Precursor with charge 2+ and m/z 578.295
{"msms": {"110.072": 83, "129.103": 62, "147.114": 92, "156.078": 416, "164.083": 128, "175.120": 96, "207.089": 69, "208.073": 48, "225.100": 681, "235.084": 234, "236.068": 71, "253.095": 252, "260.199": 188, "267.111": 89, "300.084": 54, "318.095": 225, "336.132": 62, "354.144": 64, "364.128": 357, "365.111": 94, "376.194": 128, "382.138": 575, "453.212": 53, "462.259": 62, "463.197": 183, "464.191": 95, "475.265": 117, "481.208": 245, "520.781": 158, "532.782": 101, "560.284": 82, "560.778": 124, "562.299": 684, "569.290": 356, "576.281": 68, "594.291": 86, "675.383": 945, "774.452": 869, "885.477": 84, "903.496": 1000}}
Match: N[Deamidated]HEVLSVSNR
Assignment confidence: very high
Other candidates: n/a
Chemical formula: C47H78N16O18
Monoisotopic mass: 1154.5680 Da
Matched intensity: 81%
Protein: Thyrotropin-releasing hormone-degrading ectoenzyme (TRHDE, Q9UKU6)
Precursor neutral mass: 1154.575 Da
Order not shown by the fragments: S8-N9
Annotated peaks:
175.120: y1 +R
376.194: y3 +SN
475.265: y4 +V
562.299: y5 +S
675.383: y6 +L
774.452: y7 +V
903.496: y8 +E
520.781: y9^2 +H
253.095: b2 +N[Deamidated]H
382.138: b3 +E
481.208: b4 +V
594.291: b5 +L
885.477: y8-H2O
235.084: b2-H2O
236.068: b2-NH3
364.128: b3-H2O
365.111: b3-NH3
463.197: b4-H2O
576.281: b5-H2O
225.100: a2
354.144: a3
453.212: a4
569.290: prec-H2O^2
267.111: internal-HE
110.072: imm(H)

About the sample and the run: Sample from Homo sapiens. Protease: trypsin. Fragmentation method: HCD.